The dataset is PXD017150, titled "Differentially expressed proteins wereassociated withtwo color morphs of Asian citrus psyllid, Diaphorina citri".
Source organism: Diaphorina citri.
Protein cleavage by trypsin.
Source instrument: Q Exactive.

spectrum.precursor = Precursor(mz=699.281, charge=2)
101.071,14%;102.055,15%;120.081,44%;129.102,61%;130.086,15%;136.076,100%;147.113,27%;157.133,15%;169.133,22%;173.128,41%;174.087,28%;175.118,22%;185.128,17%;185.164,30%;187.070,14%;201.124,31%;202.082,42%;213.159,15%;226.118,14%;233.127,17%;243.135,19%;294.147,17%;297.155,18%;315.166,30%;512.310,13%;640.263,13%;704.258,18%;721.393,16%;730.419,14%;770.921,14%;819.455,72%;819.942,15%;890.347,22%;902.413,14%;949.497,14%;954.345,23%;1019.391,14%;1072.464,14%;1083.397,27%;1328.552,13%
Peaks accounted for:
  147.113 y1 +K
  294.147 y2 +M(+15.99)
  704.258 y5 +C(+45.99)FN
  954.345 y7 +SY
  1083.397 y8 +E
  202.082 b2 +NS
  315.166 b3 +L
  129.102 y1-H2O
  130.086 y1-NH3
  890.347 y7-CH4SO
  1019.391 y8-CH4SO
  297.155 b3-H2O
  174.087 a2
  102.055 Imm-E
  120.081 Imm-F
  136.076 Imm-Y
Plausible peptides:
1) NSLESYC(+45.99)FNM(+15.99)K - very strong, 99%
Theoretical neutral mass: 1396.5461 Da | Share of listed intensity explained: 51% | Cleavages seen: 6 of 10 | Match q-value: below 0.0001 | Precursor neutral mass: 1396.547 Da | Residues the ladder does not order: N1-S2, S5-Y6, C7-N9